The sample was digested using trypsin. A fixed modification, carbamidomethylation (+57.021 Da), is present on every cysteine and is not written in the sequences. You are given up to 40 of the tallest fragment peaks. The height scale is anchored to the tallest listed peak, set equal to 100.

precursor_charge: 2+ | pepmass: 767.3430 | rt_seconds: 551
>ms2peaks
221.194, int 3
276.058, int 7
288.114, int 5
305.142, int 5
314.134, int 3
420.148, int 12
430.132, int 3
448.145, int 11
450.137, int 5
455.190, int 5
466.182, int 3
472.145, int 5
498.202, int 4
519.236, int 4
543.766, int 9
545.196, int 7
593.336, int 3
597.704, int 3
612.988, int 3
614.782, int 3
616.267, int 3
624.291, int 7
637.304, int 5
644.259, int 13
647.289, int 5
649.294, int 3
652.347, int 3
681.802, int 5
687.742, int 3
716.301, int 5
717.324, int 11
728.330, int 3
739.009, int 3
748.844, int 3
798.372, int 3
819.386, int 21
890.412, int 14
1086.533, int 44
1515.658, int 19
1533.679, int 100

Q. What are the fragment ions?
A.
519.24 → y4
647.29 → y5
819.39 → y7
890.41 → y8
1086.53 → y10
543.77 → y10++
288.11 → b3
448.15 → b4
545.20 → b5
644.26 → b6
614.78 → y11-H2O++
430.13 → b4-H2O
420.15 → a4
616.27 → a6

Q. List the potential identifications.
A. TADCPVATAQNEEK (confident, 99%)